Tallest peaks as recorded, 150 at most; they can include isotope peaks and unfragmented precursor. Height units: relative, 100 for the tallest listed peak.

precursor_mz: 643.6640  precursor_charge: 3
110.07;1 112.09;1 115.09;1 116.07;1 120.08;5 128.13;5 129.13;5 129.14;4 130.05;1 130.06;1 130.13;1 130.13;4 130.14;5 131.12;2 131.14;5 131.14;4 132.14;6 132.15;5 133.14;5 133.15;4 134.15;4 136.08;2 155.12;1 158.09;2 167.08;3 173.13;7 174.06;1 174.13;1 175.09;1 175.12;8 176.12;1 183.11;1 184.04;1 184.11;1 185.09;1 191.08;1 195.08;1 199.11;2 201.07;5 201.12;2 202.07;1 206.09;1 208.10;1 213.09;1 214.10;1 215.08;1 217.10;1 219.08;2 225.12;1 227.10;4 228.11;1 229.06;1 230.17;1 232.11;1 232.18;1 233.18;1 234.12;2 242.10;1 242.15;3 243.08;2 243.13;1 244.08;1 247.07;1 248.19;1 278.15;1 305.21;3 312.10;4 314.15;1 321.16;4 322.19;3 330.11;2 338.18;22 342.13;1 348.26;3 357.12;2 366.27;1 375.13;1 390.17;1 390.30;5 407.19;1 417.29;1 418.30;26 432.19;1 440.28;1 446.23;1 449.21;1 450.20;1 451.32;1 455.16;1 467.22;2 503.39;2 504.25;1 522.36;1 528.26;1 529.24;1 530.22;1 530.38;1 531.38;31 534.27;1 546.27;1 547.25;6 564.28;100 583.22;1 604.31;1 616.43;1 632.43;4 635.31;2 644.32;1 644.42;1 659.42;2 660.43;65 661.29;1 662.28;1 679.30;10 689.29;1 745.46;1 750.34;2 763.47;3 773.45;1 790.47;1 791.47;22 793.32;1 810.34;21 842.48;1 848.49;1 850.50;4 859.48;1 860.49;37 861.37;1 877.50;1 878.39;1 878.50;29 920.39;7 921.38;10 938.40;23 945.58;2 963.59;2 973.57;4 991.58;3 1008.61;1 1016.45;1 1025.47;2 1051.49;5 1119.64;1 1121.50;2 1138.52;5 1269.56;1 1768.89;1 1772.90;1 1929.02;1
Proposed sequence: [TMTpro]-LIEMSLQMDPEYR, probability 99%
Modifications: a TMTpro tag on the N-terminus; Theoretical neutral mass: 1927.9708 Da; Precursor mass error: -0.3 ppm; Share of listed intensity explained: 88%; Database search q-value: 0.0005; Protein: Vesicle-fusing ATPase (Nsf, Q9QUL6); Measured neutral mass: 1927.970 Da; Peptide ends: one end was not made by the enzyme
Ion assignments: 175.12 y1, 338.18 y2, 467.22 y3, 564.28 y4, 679.30 y5, 810.34 y6, 938.40 y7, 1051.49 y8, 1138.52 y9, 1269.56 y10, 418.30 b1, 531.38 b2, 660.43 b3, 791.47 b4, 878.50 b5, 991.58 b6, 1119.64 b7, 158.09 y1-NH3, 321.16 y2-NH3, 449.21 y3-H2O, 450.20 y3-NH3, 546.27 y4-H2O, 547.25 y4-NH3, 661.29 y5-H2O, 662.28 y5-NH3, 793.32 y6-NH3, 920.39 y7-H2O, 921.38 y7-NH3, 1121.50 y9-NH3, 773.45 b4-H2O, 860.49 b5-H2O, 973.57 b6-H2O, 390.30 a1, 503.39 a2, 632.43 a3, 763.47 a4, 850.50 a5, 963.59 a6, 173.13 SL-CO internal, 183.11 SL-H2O internal, 185.09 DP-CO internal, 191.08 MS-CO internal, 199.11 PE-CO internal, 201.07 MS-H2O internal, 201.12 SL internal, 213.09 DP internal, 219.08 MS internal, 225.12 IE-H2O internal, 227.10 PE internal, 242.15 LQ internal, 243.13 IE internal, 247.07 MD internal, 342.13 DPE internal, 375.13 QMD internal, 390.17 PEY internal, 112.09 R-NH3 immonium, 136.08 Y immonium, 305.21 cleaved tag, 128.13 tag reporter, 129.13 tag reporter, 129.14 tag reporter, 130.13 tag reporter, 130.13 tag reporter, 130.14 tag reporter, 131.14 tag reporter, 131.14 tag reporter, 132.14 tag reporter, 132.15 tag reporter, 133.14 tag reporter, 133.15 tag reporter, 134.15 tag reporter, 174.13 SL-CO internal M+1, 176.12 y1 M+1, 202.07 MS-H2O internal M+1, 228.11 PE internal M+1

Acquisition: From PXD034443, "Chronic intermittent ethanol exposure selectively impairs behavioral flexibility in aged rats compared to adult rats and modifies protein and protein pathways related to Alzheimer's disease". The sample material stems from Rattus norvegicus. Sample conditions: material: hippocampus; time: aged (70 weeks old at start); tmt mix: ethanol gavage and water gavage rats; fraction: 4. The proteins underwent trypsin digestion. Analysis was carried out on Q Exactive HF.